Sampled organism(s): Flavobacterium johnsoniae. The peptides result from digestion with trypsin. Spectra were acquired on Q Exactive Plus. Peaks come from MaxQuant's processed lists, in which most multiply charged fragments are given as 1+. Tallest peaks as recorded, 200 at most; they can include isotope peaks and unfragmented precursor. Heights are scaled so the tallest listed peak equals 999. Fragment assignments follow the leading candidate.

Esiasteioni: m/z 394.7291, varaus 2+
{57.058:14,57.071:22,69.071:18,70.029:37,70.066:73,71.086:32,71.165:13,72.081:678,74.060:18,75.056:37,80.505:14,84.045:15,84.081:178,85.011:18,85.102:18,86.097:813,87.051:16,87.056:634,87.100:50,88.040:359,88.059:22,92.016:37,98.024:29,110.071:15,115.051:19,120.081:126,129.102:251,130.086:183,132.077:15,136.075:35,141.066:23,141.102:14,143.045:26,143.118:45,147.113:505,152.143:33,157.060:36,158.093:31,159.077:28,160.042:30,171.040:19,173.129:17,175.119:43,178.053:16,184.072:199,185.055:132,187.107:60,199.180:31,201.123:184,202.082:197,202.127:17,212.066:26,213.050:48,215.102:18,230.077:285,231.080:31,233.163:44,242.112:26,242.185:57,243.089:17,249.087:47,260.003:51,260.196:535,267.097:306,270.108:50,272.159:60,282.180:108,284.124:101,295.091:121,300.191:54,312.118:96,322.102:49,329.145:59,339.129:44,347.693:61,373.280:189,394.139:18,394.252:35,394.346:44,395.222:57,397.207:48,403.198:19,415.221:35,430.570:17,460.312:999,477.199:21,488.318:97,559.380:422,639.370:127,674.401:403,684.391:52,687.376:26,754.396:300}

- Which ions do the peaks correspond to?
  immonium V (72.08), immonium K-NH3 (84.08), immonium L/I (86.10), a(1) (87.06), immonium L/I M+1 (87.10), immonium D (88.04), a(1) M+1 (88.06), y(1)-H2O (129.10), y(1)-NH3 (130.09), y(1) (147.11), SL-CO internal (173.13), VS internal (187.11), SL internal (201.12), a(2) (202.08), SL internal M+1 (202.13), b(2)-H2O (212.07), b(2)-NH3 (213.05), DV internal (215.10), b(2) (230.08), b(2) M+1 (231.08), y(2)-H2O (242.19), y(2) (260.20), VSL-H2O internal (282.18), VSL internal (300.19), b(3)-NH3 (312.12), b(3) (329.15), y(3) (373.28), DVSL internal (415.22), y(4) (460.31), y(5) (559.38), y(6) (674.40)

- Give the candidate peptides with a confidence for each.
  1. NDVSLLK (prob. 0.99)